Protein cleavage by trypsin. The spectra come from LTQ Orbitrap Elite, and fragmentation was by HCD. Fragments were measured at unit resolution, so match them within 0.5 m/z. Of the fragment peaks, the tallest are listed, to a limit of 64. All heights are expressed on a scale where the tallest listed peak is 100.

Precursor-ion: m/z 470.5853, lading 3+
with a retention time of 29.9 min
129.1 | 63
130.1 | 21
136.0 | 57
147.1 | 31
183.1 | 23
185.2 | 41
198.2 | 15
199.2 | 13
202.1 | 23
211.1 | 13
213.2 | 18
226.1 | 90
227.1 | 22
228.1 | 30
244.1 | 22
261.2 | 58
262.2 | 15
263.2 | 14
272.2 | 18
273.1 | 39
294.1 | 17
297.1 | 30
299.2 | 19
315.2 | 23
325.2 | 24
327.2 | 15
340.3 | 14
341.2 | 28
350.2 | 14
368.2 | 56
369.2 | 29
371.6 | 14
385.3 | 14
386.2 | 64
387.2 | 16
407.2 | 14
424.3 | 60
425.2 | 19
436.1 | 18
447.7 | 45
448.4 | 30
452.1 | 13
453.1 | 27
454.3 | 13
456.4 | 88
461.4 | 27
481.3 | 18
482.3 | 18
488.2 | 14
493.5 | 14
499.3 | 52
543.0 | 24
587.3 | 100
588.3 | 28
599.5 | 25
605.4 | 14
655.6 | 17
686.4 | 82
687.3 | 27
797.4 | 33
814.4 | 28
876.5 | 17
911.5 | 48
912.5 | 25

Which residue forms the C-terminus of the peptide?
That is lysine (K).

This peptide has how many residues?
12 amino acid residues.

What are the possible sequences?
LNSAIPQVYYNK (confidence 0.99)

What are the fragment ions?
{"147.1": "y1+", "261.2": "y2+", "424.3": "y3+", "587.3": "y4+", "294.1": "y4++", "686.4": "y5+", "814.4": "y6+", "911.5": "y7+", "456.4": "y7++", "228.1": "b2+", "315.2": "b3+", "386.2": "b4+", "499.3": "b5+", "299.2": "b6++", "129.1": "y1-H2O+", "244.1": "y2-NH3+", "407.2": "y3-NH3+", "211.1": "b2-NH3+", "297.1": "b3-H2O+", "368.2": "b4-H2O+", "481.3": "b5-H2O+", "136.0": "Imm-Y", "387.2": "b4+ isotope", "425.2": "y3+ isotope", "588.3": "y4+ isotope", "687.3": "y5+ isotope", "912.5": "y7+ isotope"}

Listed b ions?
b2, b3, b4, b5 and b6.

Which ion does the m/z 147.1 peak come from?
The signal at m/z 147.1 corresponds to y1+, namely the last residue (K), charge 1+.